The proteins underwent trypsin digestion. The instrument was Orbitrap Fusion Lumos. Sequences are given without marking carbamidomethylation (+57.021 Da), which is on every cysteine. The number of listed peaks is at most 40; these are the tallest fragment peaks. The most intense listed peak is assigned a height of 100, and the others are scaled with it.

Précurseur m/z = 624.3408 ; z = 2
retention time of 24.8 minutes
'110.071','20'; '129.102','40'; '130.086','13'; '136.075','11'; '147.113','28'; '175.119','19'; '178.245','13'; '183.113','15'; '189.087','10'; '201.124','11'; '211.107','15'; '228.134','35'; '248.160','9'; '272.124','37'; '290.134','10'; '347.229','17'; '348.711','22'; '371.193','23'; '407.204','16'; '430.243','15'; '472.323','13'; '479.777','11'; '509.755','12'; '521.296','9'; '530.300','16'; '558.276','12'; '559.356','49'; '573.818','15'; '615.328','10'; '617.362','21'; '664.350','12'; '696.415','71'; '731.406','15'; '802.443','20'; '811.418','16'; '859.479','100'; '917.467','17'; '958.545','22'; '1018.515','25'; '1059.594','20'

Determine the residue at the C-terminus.
Arginine, symbol R.

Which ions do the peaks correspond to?
110.071  imm. H
136.075  imm. Y
175.119  y1
183.113  int. TV-18
189.087  b2
201.124  int. TV
272.124  b3-18
290.134  b3
348.711  y6^2+
371.193  b4-18
430.243  y7^2+
472.323  y4
479.777  y8^2+
521.296  y9-18^2+
530.300  y9^2+
559.356  y5
573.818  y10^2+
696.415  y6
859.479  y7
958.545  y8
1059.594  y9

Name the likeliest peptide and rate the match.
TSTVYHSAILR (confidence 99%)
Probably co-isolated: LNTDANGNVSIK, charge 2, m/z 623.32; its peaks: y1 147.113, b2 228.134, y3 347.229, y6 617.362, y7 731.406, y8 802.443, y9 917.467, y10 1018.515